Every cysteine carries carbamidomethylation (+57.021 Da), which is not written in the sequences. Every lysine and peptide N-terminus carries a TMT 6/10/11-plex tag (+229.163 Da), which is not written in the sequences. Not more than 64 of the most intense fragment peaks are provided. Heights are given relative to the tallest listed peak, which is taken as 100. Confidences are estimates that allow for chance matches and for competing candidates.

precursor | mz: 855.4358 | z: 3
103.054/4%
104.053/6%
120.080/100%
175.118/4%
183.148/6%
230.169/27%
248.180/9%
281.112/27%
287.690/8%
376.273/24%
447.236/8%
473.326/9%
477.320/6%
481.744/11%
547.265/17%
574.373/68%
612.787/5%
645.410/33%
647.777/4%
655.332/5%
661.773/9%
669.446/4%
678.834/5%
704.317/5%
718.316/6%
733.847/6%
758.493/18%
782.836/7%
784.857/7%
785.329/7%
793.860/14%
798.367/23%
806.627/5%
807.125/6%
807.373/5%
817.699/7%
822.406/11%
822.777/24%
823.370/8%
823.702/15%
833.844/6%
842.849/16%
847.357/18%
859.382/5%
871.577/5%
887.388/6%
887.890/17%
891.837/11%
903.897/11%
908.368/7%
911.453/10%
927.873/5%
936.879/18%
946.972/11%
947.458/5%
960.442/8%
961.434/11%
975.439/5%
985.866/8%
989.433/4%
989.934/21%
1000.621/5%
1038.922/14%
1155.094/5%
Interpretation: SSFARDS(+79.97)MMIEEILAPTK - moderate, 75%; alternatively S(+79.97)SFARDSMMIEEILAPTK - very weak, 15%; alternatively SS(+79.97)FARDSMMIEEILAPTK - very weak, 5%
Precursor neutral mass: 2563.286 Da
Annotation (top candidate): 376.273 [y1]; 477.320 [y2]; 574.373 [y3]; 287.690 [y3++]; 645.410 [y4]; 758.493 [y5]; 871.577 [y6]; 1000.621 [y7]; 447.236 [b6++]; 661.773 [b9++]; 718.316 [b10++]; 782.836 [b11++]; 847.357 [b12++]; 903.897 [b13++]; 960.442 [b14++]; 481.744 [b7-H3PO4++]; 547.265 [b8-H3PO4++]; 612.787 [b9-H3PO4++]; 733.847 [b11-H3PO4++]; 798.367 [b12-H3PO4++]; 911.453 [b14-H3PO4++]; 946.972 [b15-H3PO4++]; 822.777 [precursor-H3PO4+++]; 104.053 [imm M]; 120.080 [imm F]; 230.169 [cleaved tag]

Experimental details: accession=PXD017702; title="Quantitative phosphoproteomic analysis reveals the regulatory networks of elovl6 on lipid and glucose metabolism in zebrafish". The sample derives from Danio rerio. Experimental condition: material: liver; extract: IMAC phosphopeptide enrichment; tmt mix: wild type and elovl6 knockout livers. Proteins were digested with trypsin. Instrument = Q Exactive Plus; fragmentation = HCD.